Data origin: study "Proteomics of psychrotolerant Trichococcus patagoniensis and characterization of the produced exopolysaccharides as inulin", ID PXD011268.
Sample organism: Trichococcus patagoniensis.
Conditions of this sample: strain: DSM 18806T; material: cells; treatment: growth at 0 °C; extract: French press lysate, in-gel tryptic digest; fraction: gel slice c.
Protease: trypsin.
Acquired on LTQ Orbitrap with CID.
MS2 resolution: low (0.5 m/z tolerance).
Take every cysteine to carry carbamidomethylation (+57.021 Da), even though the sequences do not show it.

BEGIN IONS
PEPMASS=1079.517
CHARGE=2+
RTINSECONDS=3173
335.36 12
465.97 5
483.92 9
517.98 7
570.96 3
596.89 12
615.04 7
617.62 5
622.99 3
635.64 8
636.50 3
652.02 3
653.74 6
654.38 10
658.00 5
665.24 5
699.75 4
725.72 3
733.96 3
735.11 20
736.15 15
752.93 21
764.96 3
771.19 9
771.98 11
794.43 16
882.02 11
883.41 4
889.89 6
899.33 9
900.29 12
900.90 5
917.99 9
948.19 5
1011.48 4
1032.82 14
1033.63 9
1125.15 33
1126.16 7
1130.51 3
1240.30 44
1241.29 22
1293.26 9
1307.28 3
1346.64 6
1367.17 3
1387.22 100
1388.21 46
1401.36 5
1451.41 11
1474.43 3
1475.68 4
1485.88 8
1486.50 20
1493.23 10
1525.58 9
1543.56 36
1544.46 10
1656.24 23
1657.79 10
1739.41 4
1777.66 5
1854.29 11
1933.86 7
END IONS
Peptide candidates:
1) TTVSLLGVFDPYAEDMDER (confidence 0.99)
Modified residues: none
Monoisotopic mass: 2156.9936 Da
Bond coverage: 8 of 18
Protein match: Citrate synthase (C8U37_101224, A0A2T5IRC6)
Protein positions: 97-115
Ion assignments:
483.92 b5-H2O
615.04 b6
654.38 b7-H2O
665.24 y5
771.19 b8
771.98 y13²⁺
794.43 y6
900.29 b9-H2O
1125.15 y9
1126.16 y9 M+1
1130.51 b11
1240.30 y10
1241.29 y10 M+1
1346.64 b13-H2O
1387.22 y11
1388.21 y11 M+1
1475.68 b14-H2O
1486.50 y12
1525.58 y13-H2O
1543.56 y13
1544.46 y13 M+1